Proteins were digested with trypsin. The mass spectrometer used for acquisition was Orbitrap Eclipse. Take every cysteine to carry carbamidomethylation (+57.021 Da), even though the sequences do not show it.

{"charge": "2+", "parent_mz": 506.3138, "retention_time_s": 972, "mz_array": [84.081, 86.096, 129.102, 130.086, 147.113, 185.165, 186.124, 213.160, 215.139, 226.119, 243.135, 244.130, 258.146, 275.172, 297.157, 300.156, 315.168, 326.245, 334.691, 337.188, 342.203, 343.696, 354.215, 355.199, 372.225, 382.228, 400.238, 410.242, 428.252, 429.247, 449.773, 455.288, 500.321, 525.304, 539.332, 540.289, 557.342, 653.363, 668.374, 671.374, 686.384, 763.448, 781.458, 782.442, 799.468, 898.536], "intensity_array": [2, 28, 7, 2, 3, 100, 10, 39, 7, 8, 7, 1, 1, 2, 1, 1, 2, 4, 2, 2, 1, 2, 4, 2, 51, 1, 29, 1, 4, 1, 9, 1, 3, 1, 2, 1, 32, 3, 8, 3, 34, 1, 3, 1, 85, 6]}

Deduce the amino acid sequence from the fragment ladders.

The 2+ precursor ion, m/z 506.3138, has neutral mass 1010.613 Da.

From the C-terminus, the y series, with water plus one proton (19.018) as its origin:
y1 147.113: +128.095 = K
y2 275.172: +128.059 = Q
y3 372.225: +97.053 = P
y4 500.321: +128.096 = K
y5 557.342: +57.021 = G
y6 686.384: +129.042 = E
y7 799.468: +113.084 = L/I
y8 898.536: +99.068 = V
Spacing between the final y ion and MH+: 113.08 = L/I

Starting from a proton (1.007), the b series reads from the N-terminus:
b2 213.160: +212.153 = a gap that fits L/I + V (order open)
b3 326.245: +113.085 = L/I
b4 455.288: +129.043 = E

LVLEGKPQK is the matched peptide, and its calculated mass is 1010.612 Da. The steps do not tell L from I, so the letters chosen there are not shown by the ladders.

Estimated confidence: high
Interpreted peaks:
mz,ion
84.081,imm. K-NH3
86.096,imm. L/I
129.102,y1-H2O
130.086,y1-NH3
147.113,y1
185.165,a2
186.124,internal GK
213.160,b2
215.139,internal LE-CO
226.119,internal PQ
243.135,internal LE
258.146,y2-NH3
275.172,y2
297.157,internal EGK-H2O
300.156,internal LEG
315.168,internal EGK
326.245,b3
334.691,y6-H2O 2+
342.203,internal VLE
343.696,y6 2+
354.215,y3-H2O
355.199,y3-NH3
372.225,y3
400.238,y7 2+
428.252,internal LEGK
449.773,y8 2+
455.288,b4
500.321,y4
557.342,y5
668.374,y6-H2O
686.384,y6
781.458,y7-H2O
782.442,y7-NH3
799.468,y7
898.536,y8